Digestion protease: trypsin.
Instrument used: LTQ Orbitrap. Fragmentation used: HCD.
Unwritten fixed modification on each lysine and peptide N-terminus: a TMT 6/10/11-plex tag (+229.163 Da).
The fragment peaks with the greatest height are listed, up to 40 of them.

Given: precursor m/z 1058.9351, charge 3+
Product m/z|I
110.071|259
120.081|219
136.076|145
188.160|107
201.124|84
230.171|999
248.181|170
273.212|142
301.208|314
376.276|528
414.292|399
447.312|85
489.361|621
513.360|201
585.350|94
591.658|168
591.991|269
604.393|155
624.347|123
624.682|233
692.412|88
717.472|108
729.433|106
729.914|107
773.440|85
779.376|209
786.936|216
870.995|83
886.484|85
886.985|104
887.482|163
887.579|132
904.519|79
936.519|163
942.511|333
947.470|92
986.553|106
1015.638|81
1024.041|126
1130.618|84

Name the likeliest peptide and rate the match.
ALVSEEGEGKNPVDYIQGLLDLK
Estimated confidence: firm
Next best: none

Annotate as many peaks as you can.
136.08 imm. Y, 230.17 tag ion, 273.21 a1, 301.21 b1, 376.28 y1, 414.29 b2, 489.36 y2, 513.36 b3, 604.39 y3, 717.47 y4, 729.43 b5, 729.91 b10++, 786.94 b11++, 887.58 y6, 942.51 b14++, 1015.64 y7, 1024.04 b15++

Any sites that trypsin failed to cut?
1: after K10.

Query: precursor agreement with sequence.
Calc. m/z 1058.9337, error +1.3 ppm.

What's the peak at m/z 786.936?
m/z 786.936, ion b11++, the first 11 residues (ALVSEEGEGKN), charge 2+.